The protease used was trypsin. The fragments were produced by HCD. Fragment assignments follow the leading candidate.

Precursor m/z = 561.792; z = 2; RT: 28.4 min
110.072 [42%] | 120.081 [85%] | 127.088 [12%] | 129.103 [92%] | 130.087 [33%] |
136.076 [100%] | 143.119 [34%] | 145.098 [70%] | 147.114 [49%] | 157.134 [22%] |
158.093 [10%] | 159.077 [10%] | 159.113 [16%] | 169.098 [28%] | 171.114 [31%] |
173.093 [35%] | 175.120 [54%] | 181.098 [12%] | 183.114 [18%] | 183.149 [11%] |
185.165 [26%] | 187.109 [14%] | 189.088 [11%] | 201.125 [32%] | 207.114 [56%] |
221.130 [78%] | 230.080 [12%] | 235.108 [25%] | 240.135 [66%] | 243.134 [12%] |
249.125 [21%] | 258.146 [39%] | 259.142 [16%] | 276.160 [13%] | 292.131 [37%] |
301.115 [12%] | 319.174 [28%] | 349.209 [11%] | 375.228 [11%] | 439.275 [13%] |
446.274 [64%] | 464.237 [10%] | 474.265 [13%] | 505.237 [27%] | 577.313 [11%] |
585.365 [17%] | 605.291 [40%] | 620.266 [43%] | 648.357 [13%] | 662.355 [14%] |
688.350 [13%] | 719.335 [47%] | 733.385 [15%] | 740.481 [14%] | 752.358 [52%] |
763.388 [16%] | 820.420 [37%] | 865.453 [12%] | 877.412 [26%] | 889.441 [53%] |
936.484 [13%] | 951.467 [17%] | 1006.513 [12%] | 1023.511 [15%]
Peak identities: 147.114 -> y1 +K, 605.291 -> y6, 752.358 -> y7 +F, 865.453 -> y8 +L, 936.484 -> y9 +A, 1023.511 -> y10 +S, 187.109 -> b2 +VS, 258.146 -> b3 +A, 733.385 -> b8, 129.103 -> y1-H2O, 130.087 -> y1-NH3, 169.098 -> b2-H2O, 240.135 -> b3-H2O, 159.113 -> a2, 120.081 -> Imm-F
Assignment: VSALFGGTQDK
Confidence: confident
Modifications: none; Chemical formula: C49H79N13O17; Calculated monoisotopic mass: 1121.5717 Da; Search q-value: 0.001; Neutral mass: 1121.569 Da